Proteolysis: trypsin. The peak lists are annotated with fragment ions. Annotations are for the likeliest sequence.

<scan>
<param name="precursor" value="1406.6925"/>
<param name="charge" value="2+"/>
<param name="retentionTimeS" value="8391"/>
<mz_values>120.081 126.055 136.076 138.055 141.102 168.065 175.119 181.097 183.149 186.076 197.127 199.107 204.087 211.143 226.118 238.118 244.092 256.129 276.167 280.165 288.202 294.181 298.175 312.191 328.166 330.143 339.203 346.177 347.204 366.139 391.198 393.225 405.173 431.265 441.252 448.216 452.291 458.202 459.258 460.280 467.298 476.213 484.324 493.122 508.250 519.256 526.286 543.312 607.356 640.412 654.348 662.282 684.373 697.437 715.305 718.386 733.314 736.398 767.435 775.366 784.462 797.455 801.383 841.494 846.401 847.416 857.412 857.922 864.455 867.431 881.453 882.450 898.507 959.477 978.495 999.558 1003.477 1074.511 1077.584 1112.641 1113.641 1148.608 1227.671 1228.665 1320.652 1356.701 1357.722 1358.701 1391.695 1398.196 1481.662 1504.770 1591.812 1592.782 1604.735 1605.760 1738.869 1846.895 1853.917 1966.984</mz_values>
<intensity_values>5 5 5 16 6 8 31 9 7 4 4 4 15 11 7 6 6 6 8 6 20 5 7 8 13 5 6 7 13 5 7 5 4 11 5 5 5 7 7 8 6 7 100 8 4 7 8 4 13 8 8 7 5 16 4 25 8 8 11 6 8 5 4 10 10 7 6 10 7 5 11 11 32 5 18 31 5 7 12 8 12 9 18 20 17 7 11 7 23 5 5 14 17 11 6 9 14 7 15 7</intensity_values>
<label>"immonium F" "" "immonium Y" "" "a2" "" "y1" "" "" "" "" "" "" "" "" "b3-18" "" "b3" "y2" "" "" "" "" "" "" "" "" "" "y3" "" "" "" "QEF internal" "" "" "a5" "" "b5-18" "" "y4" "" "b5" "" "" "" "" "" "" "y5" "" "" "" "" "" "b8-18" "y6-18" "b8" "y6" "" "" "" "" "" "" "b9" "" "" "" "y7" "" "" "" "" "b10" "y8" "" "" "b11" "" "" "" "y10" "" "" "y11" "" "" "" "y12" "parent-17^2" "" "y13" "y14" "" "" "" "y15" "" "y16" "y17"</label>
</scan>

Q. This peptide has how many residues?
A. Residue count: 26.

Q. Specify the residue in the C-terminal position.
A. Residue: arginine (R).

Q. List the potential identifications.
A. APSYGAGELLDFSLAD(cam)AVNQEFLATR
Match probability: 0.90

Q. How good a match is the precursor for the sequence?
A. A theoretical m/z of 1406.6930 puts the error at -0.4 ppm.

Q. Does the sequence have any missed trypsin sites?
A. No, none.

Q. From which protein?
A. Desmin (Des, P31001), residues 79 to 104.